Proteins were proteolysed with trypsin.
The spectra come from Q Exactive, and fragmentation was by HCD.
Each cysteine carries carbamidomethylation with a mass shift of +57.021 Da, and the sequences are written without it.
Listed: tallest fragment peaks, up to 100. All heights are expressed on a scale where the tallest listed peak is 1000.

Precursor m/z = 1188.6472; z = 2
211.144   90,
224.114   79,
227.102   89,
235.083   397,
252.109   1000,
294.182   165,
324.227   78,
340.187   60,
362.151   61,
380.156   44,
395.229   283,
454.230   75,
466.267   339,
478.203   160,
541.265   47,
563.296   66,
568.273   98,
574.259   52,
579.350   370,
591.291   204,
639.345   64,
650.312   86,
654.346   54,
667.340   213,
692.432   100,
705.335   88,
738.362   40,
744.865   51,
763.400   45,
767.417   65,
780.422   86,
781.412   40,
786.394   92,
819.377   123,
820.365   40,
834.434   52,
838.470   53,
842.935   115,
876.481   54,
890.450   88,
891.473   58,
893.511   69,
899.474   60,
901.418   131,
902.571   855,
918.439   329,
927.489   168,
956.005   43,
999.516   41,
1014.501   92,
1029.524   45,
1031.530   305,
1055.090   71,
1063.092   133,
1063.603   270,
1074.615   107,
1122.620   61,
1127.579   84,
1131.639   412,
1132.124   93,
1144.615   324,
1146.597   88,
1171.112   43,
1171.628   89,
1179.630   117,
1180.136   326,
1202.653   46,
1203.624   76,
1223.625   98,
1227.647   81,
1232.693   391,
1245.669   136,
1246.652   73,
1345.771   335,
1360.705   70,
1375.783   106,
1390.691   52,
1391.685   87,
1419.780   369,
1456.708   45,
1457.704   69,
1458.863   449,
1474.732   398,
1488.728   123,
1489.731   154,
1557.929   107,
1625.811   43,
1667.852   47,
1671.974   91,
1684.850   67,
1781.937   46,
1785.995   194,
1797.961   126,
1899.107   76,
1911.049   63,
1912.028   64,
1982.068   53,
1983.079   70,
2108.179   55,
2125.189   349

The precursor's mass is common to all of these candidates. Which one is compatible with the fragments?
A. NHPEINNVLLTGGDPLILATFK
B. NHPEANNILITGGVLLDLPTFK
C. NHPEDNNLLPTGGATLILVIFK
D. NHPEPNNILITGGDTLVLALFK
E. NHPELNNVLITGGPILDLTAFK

A, which is NHPEINNVLLTGGDPLILATFK. b and y ions with a match: 36 for A, 9 for B, 7 for C, 8 for D and 28 for E.

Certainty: secure
Peak assignments: 252.11 b2; 902.57 y8; 1458.86 y14; 1131.64 y11; 1474.73 b14; 235.08 b2-NH3; 1232.69 y12; 579.35 y5; 2125.19 y20; 466.27 y4; 1345.77 y13; 918.44 b8; 1180.14 p-NH3^2; 1144.62 b10; 1031.53 b9; 395.23 y3; 1063.60 y20^2 iso1; 667.34 int PEINNV; 591.29 b5; 1786.00 y17; 294.18 y2; 478.20 b4; 1245.67 b11; 1063.09 y20^2; 901.42 b8-NH3; 1797.96 b17; 819.38 b7; 1179.63 p-H2O^2; 842.94 b16^2; 1557.93 y15; 1074.62 y10; 692.43 y6; 568.27 int PEINN; 1014.50 b9-NH3; 786.39 b15^2; 1671.97 y16; 211.14 int PL; 227.10 int PE; 705.34 b6; 890.45 a8; 1127.58 b10-NH3; 1227.65 b11-H2O; 224.11 a2; 324.23 int PLI; 1899.11 y18; 454.23 int PEIN; 1983.08 b19 iso1; 893.51 y17^2; 1457.70 b14-NH3; 1684.85 b16; 563.30 a5; 1911.05 b18; 1122.62 y21-H2O^2; 340.19 int PEI; 899.47 b17^2; 2108.18 y20-NH3; 1982.07 b19; 834.43 b16-NH3^2; 574.26 b5-NH3; 1667.85 b16-NH3; 1456.71 b14-H2O; 956.01 b18^2